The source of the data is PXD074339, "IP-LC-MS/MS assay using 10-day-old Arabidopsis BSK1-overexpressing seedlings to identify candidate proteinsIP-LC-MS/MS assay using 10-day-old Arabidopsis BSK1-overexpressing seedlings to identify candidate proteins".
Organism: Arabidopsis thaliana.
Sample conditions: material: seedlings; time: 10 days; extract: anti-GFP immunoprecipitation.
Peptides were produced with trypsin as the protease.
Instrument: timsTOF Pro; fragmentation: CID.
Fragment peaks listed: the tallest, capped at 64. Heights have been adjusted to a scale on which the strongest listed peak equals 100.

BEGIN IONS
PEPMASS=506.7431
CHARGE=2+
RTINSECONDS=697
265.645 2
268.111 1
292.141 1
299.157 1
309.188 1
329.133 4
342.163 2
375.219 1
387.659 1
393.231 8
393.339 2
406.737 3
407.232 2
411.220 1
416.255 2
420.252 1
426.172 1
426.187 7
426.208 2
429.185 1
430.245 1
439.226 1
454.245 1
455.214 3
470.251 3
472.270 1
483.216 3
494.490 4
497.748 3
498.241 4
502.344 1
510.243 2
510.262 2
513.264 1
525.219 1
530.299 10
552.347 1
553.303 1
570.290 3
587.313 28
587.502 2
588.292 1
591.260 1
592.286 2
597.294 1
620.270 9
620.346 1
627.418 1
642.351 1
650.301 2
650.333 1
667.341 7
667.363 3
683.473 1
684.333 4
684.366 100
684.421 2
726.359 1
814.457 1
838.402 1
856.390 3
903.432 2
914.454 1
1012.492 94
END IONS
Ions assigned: {"393.231": "y3", "530.299": "y4", "265.645": "y4++", "587.313": "y5", "684.366": "y6", "406.737": "y7++", "329.133": "b3", "426.187": "b4", "483.216": "b5", "620.270": "b6", "375.219": "y3-H2O", "513.264": "y4-NH3", "570.290": "y5-NH3", "667.341": "y6-NH3", "455.214": "a5", "497.748": "parent-H2O++", "498.241": "parent-NH3++", "1012.492": "parent", "342.163": "int(GHF)"}
Leading candidate: C[Pyro-carbamidomethyl]GKPGHFAR - 75%
Precursor neutral mass: 1011.472 Da